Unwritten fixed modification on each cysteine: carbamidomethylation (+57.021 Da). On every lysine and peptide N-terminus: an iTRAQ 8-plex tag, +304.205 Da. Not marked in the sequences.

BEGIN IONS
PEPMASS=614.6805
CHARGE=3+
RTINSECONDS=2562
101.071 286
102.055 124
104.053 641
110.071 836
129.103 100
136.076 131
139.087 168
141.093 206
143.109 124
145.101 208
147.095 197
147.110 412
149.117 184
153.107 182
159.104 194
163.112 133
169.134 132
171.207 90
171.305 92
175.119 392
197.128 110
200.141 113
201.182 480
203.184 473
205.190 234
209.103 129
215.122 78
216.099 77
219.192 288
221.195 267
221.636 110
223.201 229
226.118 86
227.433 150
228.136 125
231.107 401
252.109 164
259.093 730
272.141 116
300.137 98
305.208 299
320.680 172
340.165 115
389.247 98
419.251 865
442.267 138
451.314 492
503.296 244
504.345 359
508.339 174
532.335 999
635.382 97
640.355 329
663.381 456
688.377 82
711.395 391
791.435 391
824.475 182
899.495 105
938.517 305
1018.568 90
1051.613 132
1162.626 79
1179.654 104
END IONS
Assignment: NLMQLNLAHNTLR (prob. 99%)
Mods: only the fixed ones
Elemental formula: C72[13C]7H136N25[15N]O22S
Monoisotopic mass: 1841.0248 Da
Intensity explained: 50%
Bonds covered: 11 of 12
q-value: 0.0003
Protein match: Proline and arginine rich end leucine rich repeat protein (PRELP, A0A8C2R371)
Organism: Capra hircus
Neutral mass: 1841.020 Da
Residues the ladder does not order: T11-L12
Matched peaks: Q immonium at 101.071, M immonium at 104.053, H immonium at 110.071, y1 at 175.119, internal-LN-CO at 200.141, internal-AH at 209.103, internal-NT at 216.099, internal-LN at 228.136, internal-HN at 252.109, y5²⁺ at 320.680, y3 at 389.247, b1 at 419.251, y4 at 503.296, a2 at 504.345, b2 at 532.335, a3 at 635.382, y5 at 640.355, b3 at 663.381, y6 at 711.395, b4 at 791.435, y7 at 824.475, y8 at 938.517, b6 at 1018.568, y9 at 1051.613, y10-NH3 at 1162.626, y10 at 1179.654

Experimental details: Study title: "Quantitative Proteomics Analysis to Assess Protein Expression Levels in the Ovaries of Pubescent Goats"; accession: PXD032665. Species: Capra hircus. The sample: strain: Anhui white goat; material: ovary; itraq mix: prepubertal and pubertal ovaries. Digestion protease: trypsin. These spectra were measured on Q Exactive HF.